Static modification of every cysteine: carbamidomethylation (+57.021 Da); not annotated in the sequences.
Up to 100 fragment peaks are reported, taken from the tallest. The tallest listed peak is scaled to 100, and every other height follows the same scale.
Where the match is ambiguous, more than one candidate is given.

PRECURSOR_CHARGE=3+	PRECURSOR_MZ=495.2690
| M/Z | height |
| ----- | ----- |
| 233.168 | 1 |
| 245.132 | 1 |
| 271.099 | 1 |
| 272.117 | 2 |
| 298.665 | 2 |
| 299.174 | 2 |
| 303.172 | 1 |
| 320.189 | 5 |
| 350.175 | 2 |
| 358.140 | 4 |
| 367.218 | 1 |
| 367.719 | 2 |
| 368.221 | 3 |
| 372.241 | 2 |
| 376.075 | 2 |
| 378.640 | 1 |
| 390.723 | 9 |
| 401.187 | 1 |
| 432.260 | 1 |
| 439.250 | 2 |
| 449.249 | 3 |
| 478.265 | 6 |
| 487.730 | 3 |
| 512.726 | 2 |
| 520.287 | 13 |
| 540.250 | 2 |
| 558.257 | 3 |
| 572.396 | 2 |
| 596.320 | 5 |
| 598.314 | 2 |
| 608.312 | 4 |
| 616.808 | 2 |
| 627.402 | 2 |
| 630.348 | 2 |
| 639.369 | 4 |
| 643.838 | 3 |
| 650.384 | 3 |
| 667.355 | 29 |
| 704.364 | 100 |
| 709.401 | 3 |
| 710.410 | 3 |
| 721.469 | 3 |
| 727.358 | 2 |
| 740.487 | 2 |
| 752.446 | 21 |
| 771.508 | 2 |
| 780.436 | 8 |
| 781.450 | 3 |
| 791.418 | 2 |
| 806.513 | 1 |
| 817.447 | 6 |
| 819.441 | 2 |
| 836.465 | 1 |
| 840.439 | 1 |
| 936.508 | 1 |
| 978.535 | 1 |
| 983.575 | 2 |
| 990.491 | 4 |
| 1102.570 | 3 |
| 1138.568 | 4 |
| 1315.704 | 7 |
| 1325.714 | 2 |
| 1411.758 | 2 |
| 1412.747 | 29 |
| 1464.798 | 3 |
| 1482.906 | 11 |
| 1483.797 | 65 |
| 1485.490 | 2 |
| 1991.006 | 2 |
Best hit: APK(+86.04)HFLPEMLSK (fairly confident, 85%)
PTMs: hydroxyisobutyrylation on K3 | Chemical formula: C69H110N16O18S | Theoretical neutral mass: 1482.7905 Da | Precursor mass error: -3.6 ppm | Share of listed intensity explained: 73% | Backbone bonds with an ion: 7 of 11 | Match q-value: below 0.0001 | Protein: Eukaryotic translation initiation factor 4 gamma 2 (Eif4g2, Q62448) | Protein positions: 572-583 | Taxon: Mus musculus
What each peak is: 478.265 -> y4+, 704.364 -> y6+, 817.447 -> y7+, 1315.704 -> y10+, 1412.747 -> y11+, 520.287 -> b4+, 667.355 -> b5+, 780.436 -> b6+, 390.723 -> b6++, 439.250 -> b7++, 752.446 -> a6+, 1483.797 -> precursor+, 245.132 -> internal ML, 358.140 -> internal PEM, 449.249 -> internal PK(+86.04)H, 558.257 -> internal PEMLS, 596.320 -> internal PK(+86.04)HF, 709.401 -> internal PK(+86.04)HFL

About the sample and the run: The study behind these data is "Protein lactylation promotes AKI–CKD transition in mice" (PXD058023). Source organism: Mus musculus. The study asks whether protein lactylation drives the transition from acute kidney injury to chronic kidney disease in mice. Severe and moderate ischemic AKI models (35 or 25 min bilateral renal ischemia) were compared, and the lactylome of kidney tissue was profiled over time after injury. Sample details: material: kidney. The protein sample was treated with trypsin for digestion. Note that the instrument was timsTOF Pro. Fragments with a clear isotope pattern were recalculated as singly charged ions.